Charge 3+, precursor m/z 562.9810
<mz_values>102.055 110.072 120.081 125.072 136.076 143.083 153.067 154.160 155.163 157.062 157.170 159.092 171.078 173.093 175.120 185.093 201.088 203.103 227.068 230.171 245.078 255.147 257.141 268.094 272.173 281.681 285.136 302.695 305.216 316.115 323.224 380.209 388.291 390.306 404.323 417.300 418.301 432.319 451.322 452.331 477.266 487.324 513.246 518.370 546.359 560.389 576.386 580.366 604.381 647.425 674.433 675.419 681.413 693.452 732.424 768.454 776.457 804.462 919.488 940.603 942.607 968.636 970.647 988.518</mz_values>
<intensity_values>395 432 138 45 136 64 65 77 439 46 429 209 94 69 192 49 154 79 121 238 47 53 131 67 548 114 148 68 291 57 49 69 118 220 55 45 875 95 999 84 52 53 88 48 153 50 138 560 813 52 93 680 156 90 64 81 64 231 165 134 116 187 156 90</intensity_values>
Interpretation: (tmtpro)-LWAEDSTEK(tmtpro)
Match confidence: confident
Could also be: none
Modifications: a TMTpro tag on the N-terminus and a TMTpro tag on K9; Elemental formula: C63[13C]14H121N13[15N]4O24; Mass error: +5.3 ppm; Intensity explained: 54%; Bond coverage: 8 of 8; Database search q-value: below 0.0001; Precursor neutral mass: 1685.921 Da; Residues the ladder does not order: none
Fragment annotation:
451.322	y1
418.301	b1
604.381	b2
675.419	b3
580.366	y2
102.055	E immonium
305.216	intact tag
804.462	b4
390.306	a1
159.092	W immonium
919.488	b5
681.413	y3
201.088	int AE
576.386	a2
227.068	int ED-H2O
281.681	y2-H2O²⁺
988.518	b6-H2O
173.093	int AE-CO
316.115	int AED
647.425	a3
245.078	int ED

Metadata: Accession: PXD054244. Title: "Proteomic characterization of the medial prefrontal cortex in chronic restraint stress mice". The biological material was derived from Mus musculus. Experimental condition: material: medial prefrontal cortex. For digestion, trypsin was used. The instrument in this experiment was Orbitrap Fusion Lumos.